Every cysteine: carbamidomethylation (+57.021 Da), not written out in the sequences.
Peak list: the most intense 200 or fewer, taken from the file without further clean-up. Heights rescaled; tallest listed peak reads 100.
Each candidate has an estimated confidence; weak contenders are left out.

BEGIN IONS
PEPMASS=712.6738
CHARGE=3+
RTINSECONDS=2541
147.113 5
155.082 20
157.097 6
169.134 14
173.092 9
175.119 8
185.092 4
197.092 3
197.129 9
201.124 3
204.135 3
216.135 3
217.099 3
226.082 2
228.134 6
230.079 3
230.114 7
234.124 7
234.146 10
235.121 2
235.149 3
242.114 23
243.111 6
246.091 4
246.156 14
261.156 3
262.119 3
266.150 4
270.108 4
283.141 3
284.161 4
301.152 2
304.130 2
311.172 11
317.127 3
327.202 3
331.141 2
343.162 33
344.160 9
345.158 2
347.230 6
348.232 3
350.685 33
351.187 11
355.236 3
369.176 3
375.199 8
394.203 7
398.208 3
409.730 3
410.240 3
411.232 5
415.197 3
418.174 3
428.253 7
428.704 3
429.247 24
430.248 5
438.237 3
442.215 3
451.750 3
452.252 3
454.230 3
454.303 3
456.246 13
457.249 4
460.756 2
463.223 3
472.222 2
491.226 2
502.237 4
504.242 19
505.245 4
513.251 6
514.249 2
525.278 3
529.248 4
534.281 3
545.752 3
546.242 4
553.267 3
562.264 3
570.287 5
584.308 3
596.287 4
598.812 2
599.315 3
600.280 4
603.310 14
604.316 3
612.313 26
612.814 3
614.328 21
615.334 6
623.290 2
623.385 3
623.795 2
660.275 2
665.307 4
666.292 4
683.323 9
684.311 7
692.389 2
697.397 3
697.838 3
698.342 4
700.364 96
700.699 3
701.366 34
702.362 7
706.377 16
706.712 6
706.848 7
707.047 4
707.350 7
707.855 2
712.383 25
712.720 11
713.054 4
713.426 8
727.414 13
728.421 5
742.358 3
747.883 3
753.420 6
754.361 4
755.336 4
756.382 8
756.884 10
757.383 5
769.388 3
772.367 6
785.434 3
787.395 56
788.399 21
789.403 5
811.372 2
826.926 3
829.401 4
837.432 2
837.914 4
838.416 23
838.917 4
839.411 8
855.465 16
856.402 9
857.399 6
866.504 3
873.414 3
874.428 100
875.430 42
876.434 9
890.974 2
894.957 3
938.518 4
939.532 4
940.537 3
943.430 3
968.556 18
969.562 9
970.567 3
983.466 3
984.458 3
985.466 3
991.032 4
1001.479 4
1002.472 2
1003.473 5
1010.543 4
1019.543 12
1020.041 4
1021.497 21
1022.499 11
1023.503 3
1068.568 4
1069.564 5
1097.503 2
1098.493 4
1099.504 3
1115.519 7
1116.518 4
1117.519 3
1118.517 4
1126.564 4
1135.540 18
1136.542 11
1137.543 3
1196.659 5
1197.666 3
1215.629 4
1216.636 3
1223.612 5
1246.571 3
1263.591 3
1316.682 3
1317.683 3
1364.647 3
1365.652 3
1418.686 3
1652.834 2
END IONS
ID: ATSPVNMATQNFSSPVEEAR, probability 99%
Modifications: none; Elemental formula: C89H142N26O33S; Precursor error: +2.0 ppm; Intensity explained: 57%; Bond coverage: 15 of 19; Source protein: Killer protein of pyocin s3 (GPY51_16160, A0A6L9JUP4); Observed mass: 2135.000 Da; Residues whose order the peaks leave open: A1-T2, S3-V5, M7-A8
Labelled peaks: b2-H2O (155.082) | SP-CO internal (157.097) | PV-CO internal (169.134) | b2 (173.092) | y1 (175.119) | SP internal (185.092) | PV internal (197.129) | TQ internal (230.114) | NF-CO internal (234.124) | b3-H2O (242.114) | QN internal (243.111) | NM internal (246.091) | y2 (246.156) | NF internal (262.119) | SPV-H2O internal (266.150) | ATQ-H2O internal (283.141) | SPV internal (284.161) | ATQ internal (301.152) | MAT internal (304.130) | PVN internal (311.172) | NMA internal (317.127) | TQN internal (344.160) | VNM internal (345.158) | y6++ (350.685) | y6++ isotope (351.187) | y3 (375.199) | y7++ (394.203) | SPVN internal (398.208) | ATQN internal (415.197) | NMAT internal (418.174) | a5 (428.253) | b5-H2O (438.237) | PVNM internal (442.215) | b5 (456.246) | b5 isotope (457.249) | TQNF internal (491.226) | y4 (504.242) | y4 isotope (505.245) | PVNMA internal (513.251) | PVNMA internal isotope (514.249) | b6-NH3 (553.267) | b6 (570.287) | y5 (603.310) | y5 isotope (604.316) | b7-H2O (683.323) | y6 (700.364) | y6 isotope (701.366) | y6 2nd isotope (702.362) | b8-H2O (754.361) | b8-NH3 (755.336) | y7-H2O (769.388) | b8 (772.367) | y7 (787.395) | y7 isotope (788.399) | y7 2nd isotope (789.403) | b9 (873.414) | y8 (874.428) | y8 isotope (875.430) | y8 2nd isotope (876.434) | b10-H2O (983.466) | b10-H2O isotope (984.458) | b10-H2O 2nd isotope (985.466) | b10 (1001.479) | b10 isotope (1002.472) | y9 (1021.497) | y9 isotope (1022.499) | y9 2nd isotope (1023.503) | b11-H2O (1097.503) | b11-NH3 (1098.493) | b11-NH3 isotope (1099.504) | b11 (1115.519) | b11 isotope (1116.518) | b11 2nd isotope (1117.519) | y10-NH3 (1118.517) | y10 (1135.540) | y10 isotope (1136.542) | y10 2nd isotope (1137.543) | y11-NH3 (1246.571) | y11 (1263.591) | y12 (1364.647) | y12 isotope (1365.652)

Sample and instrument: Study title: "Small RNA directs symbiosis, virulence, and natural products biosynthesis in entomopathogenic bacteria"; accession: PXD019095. The sample material stems from Photorhabdus laumondii. Digestion protease: trypsin. The measurements were made on Q Exactive.